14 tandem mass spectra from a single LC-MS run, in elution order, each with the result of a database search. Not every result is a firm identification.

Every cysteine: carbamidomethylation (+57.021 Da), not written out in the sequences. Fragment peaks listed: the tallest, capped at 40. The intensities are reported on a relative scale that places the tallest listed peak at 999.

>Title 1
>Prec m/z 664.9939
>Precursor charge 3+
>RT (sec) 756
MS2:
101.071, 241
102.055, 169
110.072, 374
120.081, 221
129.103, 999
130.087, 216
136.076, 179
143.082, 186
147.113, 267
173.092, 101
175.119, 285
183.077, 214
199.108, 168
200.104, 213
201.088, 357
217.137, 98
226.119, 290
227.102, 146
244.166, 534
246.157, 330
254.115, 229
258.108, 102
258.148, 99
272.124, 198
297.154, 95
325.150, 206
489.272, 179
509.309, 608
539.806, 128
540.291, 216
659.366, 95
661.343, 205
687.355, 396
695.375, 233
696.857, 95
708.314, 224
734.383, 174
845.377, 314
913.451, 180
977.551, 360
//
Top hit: EAAAQEAGADTPGKGEPPAPK isolated at M+1 (confidence 90%)
Protein match: Formin-like protein 1 (FMNL1, O95466) | Measured neutral mass: 1991.960 Da (M+1 peak) | Order not shown by the fragments: E1-A2, A4-E6, G8-D10, P12-K14, G15-E16, P17-A19
Interpreted peaks: {"147.113": "y1+", "244.166": "y2+", "509.309": "y5+", "695.375": "y7+", "977.551": "y10+", "489.272": "y10++", "539.806": "y11++", "661.343": "y14++", "696.857": "y15++", "201.088": "b2+", "272.124": "b3+", "129.103": "y1-H2O+", "130.087": "y1-NH3+", "183.077": "b2-H2O+", "254.115": "b3-H2O+", "325.150": "b4-H2O+", "102.055": "a1+", "173.092": "a2+", "143.082": "internal-AA", "199.108": "internal-TP", "200.104": "internal-AQ", "227.102": "internal-EP", "258.108": "internal-QE", "101.071": "immonium Q"}

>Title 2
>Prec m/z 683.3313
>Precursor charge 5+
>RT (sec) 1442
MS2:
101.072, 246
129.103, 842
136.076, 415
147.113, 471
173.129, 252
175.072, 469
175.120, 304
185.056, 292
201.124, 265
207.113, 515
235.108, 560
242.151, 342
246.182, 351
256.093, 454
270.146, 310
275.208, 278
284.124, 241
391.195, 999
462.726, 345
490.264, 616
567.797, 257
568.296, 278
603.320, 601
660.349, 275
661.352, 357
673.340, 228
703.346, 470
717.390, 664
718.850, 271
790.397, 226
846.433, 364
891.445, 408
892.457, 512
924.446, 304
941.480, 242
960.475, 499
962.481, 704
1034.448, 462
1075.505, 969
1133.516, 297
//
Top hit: DSASQGTGQGDPGPAAGHHAQPLALQATEAEADKK isolated at M+1 (confidence 60%)
Measured neutral mass: 3411.620 Da (M+1 peak)
Interpreted peaks: {"147.113": "y1+", "275.208": "y2+", "661.352": "y6+", "790.397": "y7+", "891.445": "y8+", "962.481": "y9+", "129.103": "y1-H2O+", "185.056": "b2-H2O+", "256.093": "b3-H2O+", "175.072": "a2+", "101.072": "immonium Q", "892.457": "y8+ isotope"}

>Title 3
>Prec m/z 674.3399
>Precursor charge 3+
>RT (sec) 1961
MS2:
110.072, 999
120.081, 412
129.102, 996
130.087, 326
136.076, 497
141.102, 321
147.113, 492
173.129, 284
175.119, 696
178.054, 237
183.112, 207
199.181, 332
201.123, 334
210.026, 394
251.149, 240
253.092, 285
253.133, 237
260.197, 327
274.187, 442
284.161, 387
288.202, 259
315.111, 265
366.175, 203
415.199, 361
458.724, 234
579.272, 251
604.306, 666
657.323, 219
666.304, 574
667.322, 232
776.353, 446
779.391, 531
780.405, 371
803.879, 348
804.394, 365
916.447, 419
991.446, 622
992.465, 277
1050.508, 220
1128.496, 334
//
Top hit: ISTIHDILHSQGN(deam)NSEVR (confidence 90%)
Protein match: Centrosomal protein POC5 (POC5, Q8NA72) | Measured neutral mass: 2019.998 Da | Order not shown by the fragments: I1-S2, T3-I4, H5-L8, S10-Q11, G12-N13, N14-E16
Interpreted peaks: {"175.119": "y1+", "274.187": "y2+", "604.306": "y5+", "776.353": "y7+", "991.446": "y9+", "1128.496": "y10+", "803.879": "y14++", "201.123": "b2+", "183.112": "b2-H2O+", "284.161": "b3-H2O+", "173.129": "a2+", "366.175": "internal-IHD", "110.072": "immonium H"}

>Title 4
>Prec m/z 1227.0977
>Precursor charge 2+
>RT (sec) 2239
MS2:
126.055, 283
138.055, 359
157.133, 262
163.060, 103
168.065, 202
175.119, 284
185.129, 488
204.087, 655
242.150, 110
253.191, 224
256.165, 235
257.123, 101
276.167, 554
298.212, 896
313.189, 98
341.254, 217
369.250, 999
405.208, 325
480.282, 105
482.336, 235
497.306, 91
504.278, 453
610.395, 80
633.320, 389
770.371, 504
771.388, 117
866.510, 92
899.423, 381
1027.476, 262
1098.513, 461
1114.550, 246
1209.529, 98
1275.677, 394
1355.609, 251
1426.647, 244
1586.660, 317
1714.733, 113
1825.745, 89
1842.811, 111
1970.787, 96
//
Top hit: ALLALQQQCAEQAQEHEVETR isolated at M+1 (confidence 90%)
Protein match: Centrosome-associated protein CEP250 (CEP250, Q9BV73) | Measured neutral mass: 2452.181 Da (M+1 peak) | Order not shown by the fragments: A1-L2, E11-Q12
Interpreted peaks: {"175.119": "y1+", "276.167": "y2+", "405.208": "y3+", "504.278": "y4+", "633.320": "y5+", "770.371": "y6+", "899.423": "y7+", "1027.476": "y8+", "1098.513": "y9+", "1355.609": "y11+", "1426.647": "y12+", "1586.660": "y13+", "1714.733": "y14+", "1842.811": "y15+", "185.129": "b2+", "298.212": "b3+", "369.250": "b4+", "482.336": "b5+", "610.395": "b6+", "866.510": "b8+", "1209.529": "y10-NH3+", "1825.745": "y15-NH3+", "157.133": "a2+", "341.254": "a4+", "242.150": "internal-LQ", "257.123": "internal-QQ", "313.189": "internal-ALQ"}

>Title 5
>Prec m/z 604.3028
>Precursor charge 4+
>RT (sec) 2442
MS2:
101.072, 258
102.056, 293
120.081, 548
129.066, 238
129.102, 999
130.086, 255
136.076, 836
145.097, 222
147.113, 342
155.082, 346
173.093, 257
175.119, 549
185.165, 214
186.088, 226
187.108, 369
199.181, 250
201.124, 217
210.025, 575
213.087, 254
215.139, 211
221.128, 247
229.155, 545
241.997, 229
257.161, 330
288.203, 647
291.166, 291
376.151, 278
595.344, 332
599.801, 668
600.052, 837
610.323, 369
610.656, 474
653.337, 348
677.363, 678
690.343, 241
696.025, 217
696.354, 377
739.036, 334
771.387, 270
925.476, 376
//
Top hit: QAEQEATVAREEQERLEELR (confidence 90%)
Protein match: Rootletin (CROCC, Q5TZA2) | Measured neutral mass: 2413.182 Da | Order not shown by the fragments: Q1-A2, A6-E18
Interpreted peaks: {"175.119": "y1+", "288.203": "y2+", "610.323": "y15+++", "653.337": "y16+++", "696.025": "y17+++", "739.036": "y18+++", "101.072": "a1+", "599.801": "precursor-H2O++++", "600.052": "precursor-NH3++++", "102.056": "immonium E", "610.656": "y15+++ isotope", "696.354": "y17+++ isotope"}

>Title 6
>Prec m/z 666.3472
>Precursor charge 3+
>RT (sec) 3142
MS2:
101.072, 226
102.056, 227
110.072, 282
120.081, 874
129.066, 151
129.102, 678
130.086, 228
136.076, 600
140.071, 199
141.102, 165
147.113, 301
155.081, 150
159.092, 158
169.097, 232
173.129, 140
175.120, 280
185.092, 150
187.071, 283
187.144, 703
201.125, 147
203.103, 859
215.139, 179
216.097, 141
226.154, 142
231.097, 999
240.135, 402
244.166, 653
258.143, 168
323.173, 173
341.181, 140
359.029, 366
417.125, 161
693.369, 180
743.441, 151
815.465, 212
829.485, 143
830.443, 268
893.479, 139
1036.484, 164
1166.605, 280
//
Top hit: TEFPAATLSSYSQIEKPK (confidence 90%)
Protein match: Centrosome-associated protein ALMS1 (ALMS1, Q8TCU4) | Measured neutral mass: 1996.020 Da | Order not shown by the fragments: T1-E2, F3-L8, S9-Y11, S12-K16
Interpreted peaks: {"147.113": "y1+", "244.166": "y2+", "829.485": "y7+", "1166.605": "y10+", "231.097": "b2+", "129.102": "y1-H2O+", "130.086": "y1-NH3+", "226.154": "y2-H2O+", "203.103": "a2+", "141.102": "internal-PA-CO", "169.097": "internal-PA", "173.129": "internal-LS-CO", "187.144": "internal-TL-CO", "201.125": "internal-LS", "215.139": "internal-TL", "216.097": "internal-SQ", "240.135": "internal-PAA", "258.143": "internal-EK", "341.181": "internal-PAAT", "101.072": "immonium Q", "102.056": "immonium E", "120.081": "immonium F", "136.076": "immonium Y"}

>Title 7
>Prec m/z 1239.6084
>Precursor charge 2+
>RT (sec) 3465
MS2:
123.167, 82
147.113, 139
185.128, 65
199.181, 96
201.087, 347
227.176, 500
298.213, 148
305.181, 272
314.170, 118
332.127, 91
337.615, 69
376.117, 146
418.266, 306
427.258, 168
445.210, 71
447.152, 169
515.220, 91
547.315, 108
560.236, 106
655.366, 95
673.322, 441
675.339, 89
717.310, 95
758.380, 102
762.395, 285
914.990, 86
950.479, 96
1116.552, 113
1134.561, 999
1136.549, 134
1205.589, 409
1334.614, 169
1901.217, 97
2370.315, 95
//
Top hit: LLAEMDIQTQEAPSSTSQELGTK isolated at M+1 (confidence 90%)
Protein match: CDK5 regulatory subunit-associated protein 2 (CDK5RAP2, Q96SN8) | Measured neutral mass: 2477.202 Da (M+1 peak) | Order not shown by the fragments: M5-D6, I7-E11, P13-S14, S15-T16, S17-Q18, G21-T22
Interpreted peaks: {"147.113": "y1+", "305.181": "y3+", "418.266": "y4+", "547.315": "y5+", "762.395": "y7+", "950.479": "y9+", "1134.561": "y11+", "1205.589": "y12+", "227.176": "b2+", "298.213": "b3+", "427.258": "b4+", "673.322": "b6+", "1116.552": "y11-H2O+", "199.181": "a2+", "185.128": "internal-LA", "201.087": "internal-AE", "314.170": "internal-LAE", "332.127": "internal-AEM", "376.117": "internal-EMD", "445.210": "internal-LAEM", "447.152": "internal-AEMD"}

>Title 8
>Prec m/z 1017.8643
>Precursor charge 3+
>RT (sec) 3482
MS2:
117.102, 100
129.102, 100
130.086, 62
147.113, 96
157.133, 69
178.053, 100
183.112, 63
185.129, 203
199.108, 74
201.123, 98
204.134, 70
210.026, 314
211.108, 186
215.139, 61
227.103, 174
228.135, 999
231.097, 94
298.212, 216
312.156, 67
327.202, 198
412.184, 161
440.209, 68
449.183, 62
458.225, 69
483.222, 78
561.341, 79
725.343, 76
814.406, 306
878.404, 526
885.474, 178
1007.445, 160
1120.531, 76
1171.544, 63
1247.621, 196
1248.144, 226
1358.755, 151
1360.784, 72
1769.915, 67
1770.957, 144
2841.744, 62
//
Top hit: VQVTEPEGQAIEPEGQPIKTETQGIMLK isolated at M+1 (confidence 60%)
Measured neutral mass: 3050.571 Da (M+1 peak)
Interpreted peaks: {"147.113": "y1+", "561.341": "y5+", "1358.755": "y12+", "1769.915": "y16+", "885.474": "y16++", "228.135": "b2+", "327.202": "b3+", "129.102": "y1-H2O+", "130.086": "y1-NH3+", "211.108": "b2-NH3+", "412.184": "internal-PEGQ", "458.225": "internal-QVTE", "483.222": "internal-PEGQA"}

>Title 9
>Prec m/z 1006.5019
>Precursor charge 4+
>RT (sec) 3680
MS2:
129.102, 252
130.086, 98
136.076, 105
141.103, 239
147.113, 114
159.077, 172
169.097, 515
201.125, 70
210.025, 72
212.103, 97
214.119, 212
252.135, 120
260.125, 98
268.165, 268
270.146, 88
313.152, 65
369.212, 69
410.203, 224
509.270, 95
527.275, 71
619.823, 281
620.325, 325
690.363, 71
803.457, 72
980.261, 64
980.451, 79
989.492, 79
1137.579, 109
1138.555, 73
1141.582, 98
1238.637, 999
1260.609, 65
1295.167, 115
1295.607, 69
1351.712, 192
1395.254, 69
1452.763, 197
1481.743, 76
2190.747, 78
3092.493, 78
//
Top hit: TGTPAVTSTSSASSSLGEKPSAFYQQTLPNSHLTEEALK (confidence 90%)
Protein match: Centrosome-associated protein ALMS1 (ALMS1, Q8TCU4) | Measured neutral mass: 4021.978 Da | Order not shown by the fragments: T1-G2, P4-V6, T7-A12, S13-K19, P20-Q26, N30-H32, T34-L38
Interpreted peaks: {"147.113": "y1+", "690.363": "y6+", "803.457": "y7+", "1141.582": "y10+", "1238.637": "y11+", "619.823": "y11++", "1351.712": "y12+", "1452.763": "y13+", "1137.579": "y20++", "1481.743": "y27++", "159.077": "b2+", "260.125": "b3+", "527.275": "b6+", "129.102": "y1-H2O+", "130.086": "y1-NH3+", "410.203": "b5-H2O+", "509.270": "b6-H2O+", "141.103": "internal-PA-CO", "169.097": "internal-PA", "201.125": "internal-VT", "212.103": "internal-PN", "252.135": "internal-TPA-H2O", "268.165": "internal-PAV", "270.146": "internal-TPA", "369.212": "internal-TPAV", "136.076": "immonium Y", "620.325": "y11++ isotope"}

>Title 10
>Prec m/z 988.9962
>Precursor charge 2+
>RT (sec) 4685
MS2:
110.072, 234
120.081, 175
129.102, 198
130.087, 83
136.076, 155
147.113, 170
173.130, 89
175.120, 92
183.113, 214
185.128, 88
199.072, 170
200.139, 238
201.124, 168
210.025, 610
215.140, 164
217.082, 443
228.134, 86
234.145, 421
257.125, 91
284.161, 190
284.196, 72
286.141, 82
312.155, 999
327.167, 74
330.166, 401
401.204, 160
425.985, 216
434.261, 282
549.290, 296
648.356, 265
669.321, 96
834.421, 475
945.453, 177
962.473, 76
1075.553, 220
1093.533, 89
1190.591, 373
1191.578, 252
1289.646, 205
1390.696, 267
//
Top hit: DTLAGQTVDLQGEVDSLSK isolated at M+1 (confidence 90%)
Protein match: Centrosome-associated protein CEP250 (CEP250, Q9BV73) | Measured neutral mass: 1975.978 Da (M+1 peak) | Order not shown by the fragments: D1-T2, G5-Q6, T7-V8, D9-L10, G12-E13, S16-L17
Interpreted peaks: {"147.113": "y1+", "234.145": "y2+", "434.261": "y4+", "549.290": "y5+", "648.356": "y6+", "834.421": "y8+", "962.473": "y9+", "1190.591": "y11+", "1390.696": "y13+", "217.082": "b2+", "330.166": "b3+", "401.204": "b4+", "129.102": "y1-H2O+", "130.087": "y1-NH3+", "945.453": "y9-NH3+", "199.072": "b2-H2O+", "312.155": "b3-H2O+", "669.321": "b7-H2O+", "173.130": "internal-TV-CO", "183.113": "internal-TV-H2O", "185.128": "internal-LA", "201.124": "internal-TV", "215.140": "internal-TL", "257.125": "internal-AGQ", "286.141": "internal-GEV"}

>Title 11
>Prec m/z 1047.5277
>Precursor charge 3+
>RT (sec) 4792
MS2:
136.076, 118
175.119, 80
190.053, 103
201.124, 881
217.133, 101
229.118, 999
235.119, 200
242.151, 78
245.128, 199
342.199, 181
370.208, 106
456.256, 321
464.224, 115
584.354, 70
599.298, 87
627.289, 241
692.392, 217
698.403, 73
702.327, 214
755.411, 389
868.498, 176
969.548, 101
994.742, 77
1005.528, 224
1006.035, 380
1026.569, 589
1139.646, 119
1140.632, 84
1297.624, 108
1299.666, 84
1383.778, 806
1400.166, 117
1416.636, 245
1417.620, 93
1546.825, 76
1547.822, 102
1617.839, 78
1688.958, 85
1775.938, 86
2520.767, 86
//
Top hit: DLLSDNGSESLPHSAAYPFLGTLGNKPSPR (confidence 99%)
Protein match: Centrosomal protein of 152 kDa (CEP152, O94986) | Measured neutral mass: 3139.561 Da | Order not shown by the fragments: D1-L2, S4-L11, P12-H13, S14-A16, P18-F19, P27-P29
Interpreted peaks: {"175.119": "y1+", "456.256": "y4+", "584.354": "y5+", "698.403": "y6+", "755.411": "y7+", "868.498": "y8+", "969.548": "y9+", "1026.569": "y10+", "1139.646": "y11+", "1383.778": "y13+", "692.392": "y13++", "1546.825": "y14+", "1775.938": "y17+", "1005.528": "y19++", "1400.166": "y27++", "229.118": "b2+", "342.199": "b3+", "201.124": "a2+", "217.133": "internal-PF-CO", "235.119": "internal-PH", "245.128": "internal-PF", "464.224": "internal-PHSAA", "627.289": "internal-PHSAAY", "136.076": "immonium Y", "1006.035": "y19++ isotope", "1547.822": "y14+ isotope"}

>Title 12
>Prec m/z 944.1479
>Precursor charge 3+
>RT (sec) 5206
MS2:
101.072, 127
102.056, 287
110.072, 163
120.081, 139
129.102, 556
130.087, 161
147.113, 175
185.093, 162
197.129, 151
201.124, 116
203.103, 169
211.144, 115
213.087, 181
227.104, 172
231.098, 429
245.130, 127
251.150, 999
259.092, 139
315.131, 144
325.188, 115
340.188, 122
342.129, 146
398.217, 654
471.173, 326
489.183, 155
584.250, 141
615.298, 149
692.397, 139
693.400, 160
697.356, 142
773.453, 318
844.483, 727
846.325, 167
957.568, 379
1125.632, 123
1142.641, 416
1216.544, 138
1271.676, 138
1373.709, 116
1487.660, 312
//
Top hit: ETEEIKDLEEQLTEGQIAANEALKK isolated at M+1 (confidence 75%); else ETEEIKDLEEQ(deam)LTEGQIAANEALKK (confidence 15%)
Either deamidation, or the instrument picked a heavier isotope.
Protein match: Centriolin (CNTRL, Q7Z7A1) | Measured neutral mass: 2829.422 Da (M+1 peak)
Interpreted peaks, taking the likeliest candidate: {"147.113": "y1+", "773.453": "y7+", "844.483": "y8+", "957.568": "y9+", "1142.641": "y11+", "1271.676": "y12+", "231.098": "b2+", "489.183": "b4+", "1216.544": "b10+", "129.102": "y1-H2O+", "130.087": "y1-NH3+", "1125.632": "y11-NH3+", "213.087": "b2-H2O+", "342.129": "b3-H2O+", "471.173": "b4-H2O+", "584.250": "b5-H2O+", "102.056": "a1+", "203.103": "a2+", "259.092": "internal-EE", "315.131": "internal-EGQ", "101.072": "immonium Q"}

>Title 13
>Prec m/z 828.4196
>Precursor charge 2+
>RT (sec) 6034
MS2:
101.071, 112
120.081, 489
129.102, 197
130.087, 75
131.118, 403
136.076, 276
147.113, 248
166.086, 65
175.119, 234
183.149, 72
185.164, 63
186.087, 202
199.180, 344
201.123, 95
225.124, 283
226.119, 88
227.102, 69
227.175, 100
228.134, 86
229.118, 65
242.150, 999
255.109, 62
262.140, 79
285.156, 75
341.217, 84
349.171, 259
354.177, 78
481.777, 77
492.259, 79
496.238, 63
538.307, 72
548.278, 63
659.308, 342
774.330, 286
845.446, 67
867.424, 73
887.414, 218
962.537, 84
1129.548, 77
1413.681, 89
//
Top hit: LQVGQELIDYFSDK isolated at M+1 (confidence 90%)
Protein match: CLIP-associating protein 1 (CLASP1, Q7Z460) | Measured neutral mass: 1654.825 Da (M+1 peak) | Order not shown by the fragments: L1-Q2, G4-Q5, E6-L7
Interpreted peaks: {"147.113": "y1+", "262.140": "y2+", "349.171": "y3+", "496.238": "y4+", "659.308": "y5+", "774.330": "y6+", "887.414": "y7+", "1129.548": "y9+", "1413.681": "y12+", "242.150": "b2+", "341.217": "b3+", "129.102": "y1-H2O+", "130.087": "y1-NH3+", "225.124": "b2-NH3+", "186.087": "internal-GQ", "199.180": "internal-LI-CO", "201.123": "internal-ID-CO", "227.175": "internal-LI", "228.134": "internal-QV", "229.118": "internal-ID", "285.156": "internal-QVG", "101.071": "immonium Q", "120.081": "immonium F", "136.076": "immonium Y"}

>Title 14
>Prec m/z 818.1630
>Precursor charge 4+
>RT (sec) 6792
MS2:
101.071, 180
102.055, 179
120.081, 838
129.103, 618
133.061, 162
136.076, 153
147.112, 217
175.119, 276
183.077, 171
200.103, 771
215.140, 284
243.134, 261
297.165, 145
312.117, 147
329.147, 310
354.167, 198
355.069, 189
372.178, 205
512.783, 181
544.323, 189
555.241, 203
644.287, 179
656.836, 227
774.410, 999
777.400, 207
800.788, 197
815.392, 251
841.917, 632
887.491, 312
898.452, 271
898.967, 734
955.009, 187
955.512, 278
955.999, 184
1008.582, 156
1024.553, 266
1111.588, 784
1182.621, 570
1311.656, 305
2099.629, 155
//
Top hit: EKEADFLAQEAQLLEELEASHITEQQLR isolated at M+1 (confidence 85%)
Protein match: Centrosome-associated protein CEP250 (CEP250, Q9BV73) | Measured neutral mass: 3268.623 Da (M+1 peak) | Order not shown by the fragments: E1-Q12, E16-L17, T23-E24, Q25-L27
Interpreted peaks: {"175.119": "y1+", "544.323": "y4+", "774.410": "y6+", "887.491": "y7+", "1024.553": "y8+", "512.783": "y8++", "1111.588": "y9+", "1182.621": "y10+", "1311.656": "y11+", "777.400": "y13++", "841.917": "y14++", "898.452": "y15++", "955.009": "y16++", "555.241": "b5-H2O+", "815.392": "b7-H2O+", "102.055": "a1+", "200.103": "internal-AQ", "215.140": "internal-IT", "243.134": "internal-LE", "329.147": "internal-AQE", "354.167": "internal-LEE-H2O", "372.178": "internal-LEE", "101.071": "immonium Q", "120.081": "immonium F", "955.512": "y16++ isotope"}

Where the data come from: The origin of the sample is Homo sapiens. The study identifies the protein content of purified human centrosomes. Two independently prepared centrosome fractions were analysed by nanoLC-MS/MS and their protein contents compared. Conditions of this sample: material: purified centrosomes; extract: centrosome fraction; method: nanoLC-MS/MS, Q Exactive. Proteolysis was carried out with trypsin. Peptide fragmentation: HCD.